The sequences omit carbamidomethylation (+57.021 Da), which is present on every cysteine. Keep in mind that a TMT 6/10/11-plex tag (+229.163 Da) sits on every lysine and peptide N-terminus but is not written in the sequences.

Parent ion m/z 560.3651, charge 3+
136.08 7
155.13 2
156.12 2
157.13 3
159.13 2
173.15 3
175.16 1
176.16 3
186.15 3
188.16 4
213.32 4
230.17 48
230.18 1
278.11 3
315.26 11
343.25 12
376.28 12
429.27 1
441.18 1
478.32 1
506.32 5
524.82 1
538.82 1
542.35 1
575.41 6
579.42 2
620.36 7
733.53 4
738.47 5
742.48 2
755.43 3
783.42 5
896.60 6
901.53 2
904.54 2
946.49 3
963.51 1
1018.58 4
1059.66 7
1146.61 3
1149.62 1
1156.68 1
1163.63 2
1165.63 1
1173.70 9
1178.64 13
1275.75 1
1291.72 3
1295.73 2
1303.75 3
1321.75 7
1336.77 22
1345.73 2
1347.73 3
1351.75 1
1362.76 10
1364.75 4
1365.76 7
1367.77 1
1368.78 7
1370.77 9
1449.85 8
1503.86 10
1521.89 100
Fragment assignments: imm Y at 136.08, tag ion at 230.17, y1 at 376.28, b2 at 429.27, b3 at 542.35, y2 at 733.53, y3 at 896.60
Possible identities:
1. QALLQYKK, probability 0.90
Elemental formula: C70[13C]12H138N15[15N]3O18; Calculated monoisotopic mass: 1678.0750 Da; Source protein: Peptidyl-prolyl cis-trans isomerase FKBP4 (FKBP4, Q02790); Residues: 288-295; Taxon: Homo sapiens; Residues whose order the peaks leave open: Q1-A2, L4-Q5

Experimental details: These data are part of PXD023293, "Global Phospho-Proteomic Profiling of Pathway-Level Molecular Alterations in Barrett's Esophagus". The sample originates from Homo sapiens. Conditions of this sample: material: esophageal biopsy; multiplexed: Barrett's esophagus, paired adjacent normal and non-Barrett's control biopsies. Peptides were produced with trypsin as the protease. Which instrument? Q Exactive HF-X. Peaks come from MaxQuant's processed lists, in which most multiply charged fragments are given as 1+.